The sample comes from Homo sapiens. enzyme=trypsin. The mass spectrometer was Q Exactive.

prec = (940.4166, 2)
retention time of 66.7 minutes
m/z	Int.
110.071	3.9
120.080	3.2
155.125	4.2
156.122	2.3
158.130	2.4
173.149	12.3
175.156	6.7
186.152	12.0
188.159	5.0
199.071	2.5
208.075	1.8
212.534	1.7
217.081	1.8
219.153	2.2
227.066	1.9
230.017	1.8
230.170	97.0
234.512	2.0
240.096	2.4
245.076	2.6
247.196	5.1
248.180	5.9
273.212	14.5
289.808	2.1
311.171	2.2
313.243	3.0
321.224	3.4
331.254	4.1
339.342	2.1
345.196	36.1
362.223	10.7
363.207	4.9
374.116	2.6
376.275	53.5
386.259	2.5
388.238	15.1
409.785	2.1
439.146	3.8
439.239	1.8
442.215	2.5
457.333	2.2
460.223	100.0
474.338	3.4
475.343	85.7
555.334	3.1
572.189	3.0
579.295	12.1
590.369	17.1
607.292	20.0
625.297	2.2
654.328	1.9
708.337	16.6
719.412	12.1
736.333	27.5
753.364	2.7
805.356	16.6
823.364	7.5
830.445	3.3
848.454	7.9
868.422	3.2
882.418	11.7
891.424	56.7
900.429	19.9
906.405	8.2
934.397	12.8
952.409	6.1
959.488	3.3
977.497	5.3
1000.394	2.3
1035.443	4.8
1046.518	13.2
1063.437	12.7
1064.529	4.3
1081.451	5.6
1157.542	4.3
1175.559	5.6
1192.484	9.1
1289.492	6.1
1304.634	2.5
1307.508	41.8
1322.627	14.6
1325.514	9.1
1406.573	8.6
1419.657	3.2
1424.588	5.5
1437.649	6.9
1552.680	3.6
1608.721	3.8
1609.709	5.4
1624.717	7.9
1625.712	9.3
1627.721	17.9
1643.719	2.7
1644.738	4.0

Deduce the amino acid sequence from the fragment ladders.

Neutral precursor mass: 1878.819 Da, from m/z 940.4166 at charge 2+.

y ions in order from the C-terminus, measured from water plus a proton (19.018):
y1 376.275: +357.257 = K(+229.16)
y2 475.343: +99.068 = V
y3 590.369: +115.026 = D
y4 719.412: +129.043 = E
y5 848.454: +129.042 = E
y6 977.497: +129.043 = E
Final y -> MH+: 902.33 = a stretch of undetermined residues

From a start of one proton (1.007), the b ions read from the N-terminal end:
b1 345.196: +344.189 = D with the terminal +229.16
b2 460.223: +115.027 = D
b3 607.292: +147.069 = F
b4 736.333: +129.041 = E

Joining the ladders at b 736.333 and y 977.497: 167.00 = S(+79.97)

The sequence assigned to this spectrum is (tmt)-DDFES(ph)EEEDVK(tmt), and its computed mass is 1878.818 Da.

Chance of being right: 0.99
Fragment ions:
120.08,immonium F
217.08,internal ED-CO
227.07,internal ED-H2O
230.17,tag ion
245.08,internal ED
345.20,b1
374.12,internal EED
376.28,y1
442.22,b2-H2O
457.33,y2-H2O
460.22,b2
475.34,y2
579.30,a3
590.37,y3
607.29,b3
708.34,a4
719.41,y4
736.33,b4
805.36,b5-H3PO4
830.45,y5-H2O
848.45,y5
891.42,prec-H3PO4(2+)
934.40,b6-H3PO4
959.49,y6-H2O
977.50,y6
1046.52,y7-H3PO4
1063.44,b7-H3PO4
1175.56,y8-H3PO4
1192.48,b8-H3PO4
1307.51,b9-H3PO4
1322.63,y9-H3PO4
1406.57,b10-H3PO4
1437.65,y10-H3PO4